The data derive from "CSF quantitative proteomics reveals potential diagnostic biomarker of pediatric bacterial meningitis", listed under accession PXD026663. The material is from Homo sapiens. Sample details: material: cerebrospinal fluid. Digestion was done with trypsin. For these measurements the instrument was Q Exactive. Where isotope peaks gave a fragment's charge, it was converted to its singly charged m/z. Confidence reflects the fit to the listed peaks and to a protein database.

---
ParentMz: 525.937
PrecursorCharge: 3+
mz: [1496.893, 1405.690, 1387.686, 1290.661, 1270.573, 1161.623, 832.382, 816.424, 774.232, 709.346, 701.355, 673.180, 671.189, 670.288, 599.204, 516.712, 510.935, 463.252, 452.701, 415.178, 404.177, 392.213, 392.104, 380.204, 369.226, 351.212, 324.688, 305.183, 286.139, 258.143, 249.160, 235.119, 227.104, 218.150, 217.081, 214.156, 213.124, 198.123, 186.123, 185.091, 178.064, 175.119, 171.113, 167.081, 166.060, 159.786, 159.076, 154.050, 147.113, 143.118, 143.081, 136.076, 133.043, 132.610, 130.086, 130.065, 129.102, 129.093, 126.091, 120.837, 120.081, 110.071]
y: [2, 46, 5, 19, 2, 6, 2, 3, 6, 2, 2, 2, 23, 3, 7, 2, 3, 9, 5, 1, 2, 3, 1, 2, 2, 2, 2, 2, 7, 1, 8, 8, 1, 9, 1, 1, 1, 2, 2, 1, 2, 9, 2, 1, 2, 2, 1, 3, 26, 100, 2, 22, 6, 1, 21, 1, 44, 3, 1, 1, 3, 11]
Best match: (+57.02)-LDELRDEGKASSAK (probable)
Molecular formula: C64H110N20O26
Calculated mass: 1574.7900 Da
Bond coverage: 9 of 13
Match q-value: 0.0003
From protein: Albumin (ALB, P02768)
Residues: 206-219
Observed mass: 1574.789 Da
Peak assignments: 129.102 (y1-H2O), 130.086 (y1-NH3), 143.118 (a1), 147.113 (y1), 159.076 (AS internal), 171.113 (b1), 186.123 (GK internal), 218.150 (y2), 258.143 (a2), 286.139 (b2), 305.183 (y3), 324.688 (y7 2+), 380.204 (y8-H2O 2+), 392.213 (y4), 415.178 (b3), 463.252 (y5), 1161.623 (y11), 1290.661 (y12), 1387.686 (y13-H2O), 1405.690 (y13)